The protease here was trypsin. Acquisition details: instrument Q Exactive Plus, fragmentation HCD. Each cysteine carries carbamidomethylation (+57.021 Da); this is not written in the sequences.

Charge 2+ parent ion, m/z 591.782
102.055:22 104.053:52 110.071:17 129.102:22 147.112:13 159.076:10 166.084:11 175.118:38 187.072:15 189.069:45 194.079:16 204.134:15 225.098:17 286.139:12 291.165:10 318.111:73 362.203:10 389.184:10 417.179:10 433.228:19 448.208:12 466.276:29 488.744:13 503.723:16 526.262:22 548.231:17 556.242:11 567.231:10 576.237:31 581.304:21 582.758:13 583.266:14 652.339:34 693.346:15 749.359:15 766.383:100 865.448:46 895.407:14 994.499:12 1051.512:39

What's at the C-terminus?
Arginine, written R.

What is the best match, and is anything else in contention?
MGEVNADYKR, probability 0.99

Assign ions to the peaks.
102.055 [imm(E)]; 104.053 [imm(M)]; 159.076 [int GE-CO]; 175.118 [y1]; 187.072 [int GE]; 189.069 [b2]; 286.139 [int GEV]; 318.111 [b3]; 389.184 [a4]; 417.179 [b4]; 433.228 [y7^2]; 466.276 [y3]; 488.744 [y8-H2O^2]; 526.262 [y9^2]; 581.304 [y4]; 583.266 [parent-NH3^2]; 652.339 [y5]; 749.359 [y6-NH3]; 766.383 [y6]; 865.448 [y7]; 994.499 [y8]; 1051.512 [y9]

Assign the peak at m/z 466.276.
m/z 466.276, ion y3, the last 3 residues (YKR), charge 1+.

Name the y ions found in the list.
y1, y3, y4, y5, y6, y7, y8 and y9.

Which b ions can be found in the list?
b2, b3 and b4.

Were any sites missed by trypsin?
Missed after K9; count 1.